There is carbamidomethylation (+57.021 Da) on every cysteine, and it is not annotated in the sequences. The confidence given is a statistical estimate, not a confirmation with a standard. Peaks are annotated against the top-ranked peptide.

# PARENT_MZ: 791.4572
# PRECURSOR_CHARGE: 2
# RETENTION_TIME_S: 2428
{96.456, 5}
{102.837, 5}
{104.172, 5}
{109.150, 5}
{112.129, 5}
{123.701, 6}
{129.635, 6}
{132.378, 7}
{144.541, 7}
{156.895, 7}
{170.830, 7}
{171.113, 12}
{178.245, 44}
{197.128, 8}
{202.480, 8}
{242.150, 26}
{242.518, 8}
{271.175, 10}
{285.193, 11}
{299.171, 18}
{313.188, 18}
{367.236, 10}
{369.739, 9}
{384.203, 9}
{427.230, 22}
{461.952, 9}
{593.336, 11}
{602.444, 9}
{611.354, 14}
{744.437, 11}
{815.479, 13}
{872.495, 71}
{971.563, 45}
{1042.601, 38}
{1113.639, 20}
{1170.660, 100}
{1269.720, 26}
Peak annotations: 171.113: b2; 242.150: b3; 285.193: a4; 299.171: GAAV internal; 313.188: b4; 593.336: b8-H2O; 611.354: b8; 744.437: y8; 815.479: y9; 872.495: y10; 971.563: y11; 1042.601: y12; 1113.639: y13; 1170.660: y14; 1269.720: y15
Call: IGAAVGAAVGAGTGALIGR
Assignment confidence: high
PTMs: none
Error: +0.0 ppm
Measured neutral mass: 1580.900 Da

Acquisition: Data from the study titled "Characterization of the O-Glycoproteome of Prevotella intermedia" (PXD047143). Origin (species): Prevotella intermedia ATCC 25611 = DSM 20706. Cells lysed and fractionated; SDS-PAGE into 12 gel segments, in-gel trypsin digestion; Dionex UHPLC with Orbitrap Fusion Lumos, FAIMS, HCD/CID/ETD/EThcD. Recorded for this sample: strain: ATCC 25611. Protein cleavage by trypsin. The instrument in this experiment was Orbitrap Fusion Lumos.